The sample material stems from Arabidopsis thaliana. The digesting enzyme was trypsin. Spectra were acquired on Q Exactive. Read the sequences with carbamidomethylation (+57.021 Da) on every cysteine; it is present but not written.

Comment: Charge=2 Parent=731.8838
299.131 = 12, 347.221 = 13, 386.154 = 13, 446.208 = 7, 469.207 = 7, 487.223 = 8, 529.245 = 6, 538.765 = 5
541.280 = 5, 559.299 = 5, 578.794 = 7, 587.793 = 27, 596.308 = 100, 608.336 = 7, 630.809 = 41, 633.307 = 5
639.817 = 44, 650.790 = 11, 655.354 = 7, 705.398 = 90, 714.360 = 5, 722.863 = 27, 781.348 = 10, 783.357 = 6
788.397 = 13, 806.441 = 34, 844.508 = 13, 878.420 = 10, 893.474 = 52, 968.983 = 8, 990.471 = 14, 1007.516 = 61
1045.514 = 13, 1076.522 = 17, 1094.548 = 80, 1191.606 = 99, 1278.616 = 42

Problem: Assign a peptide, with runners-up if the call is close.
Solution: ALSPSNSTPNFSLK
Confidence in the match: 99%
Alternatives: nothing close

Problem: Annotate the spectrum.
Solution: 538.765 = y10-H2O²⁺ | 587.793 = y11-NH3²⁺ | 596.308 = y11²⁺ | 608.336 = y5 | 630.809 = y12-H2O²⁺ | 639.817 = y12²⁺ | 705.398 = y6 | 722.863 = p-H2O²⁺ | 806.441 = y7 | 893.474 = y8 | 990.471 = y9-NH3 | 1007.516 = y9 | 1076.522 = y10-H2O | 1094.548 = y10 | 1191.606 = y11 | 1278.616 = y12

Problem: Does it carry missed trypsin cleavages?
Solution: It has none.

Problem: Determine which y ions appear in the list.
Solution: y5, y6, y7, y8, y9, y10, y11 and y12.

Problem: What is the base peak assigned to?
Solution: The peak at m/z 596.308 is y11²⁺: the last 11 residues (PSNSTPNFSLK), charge 2+.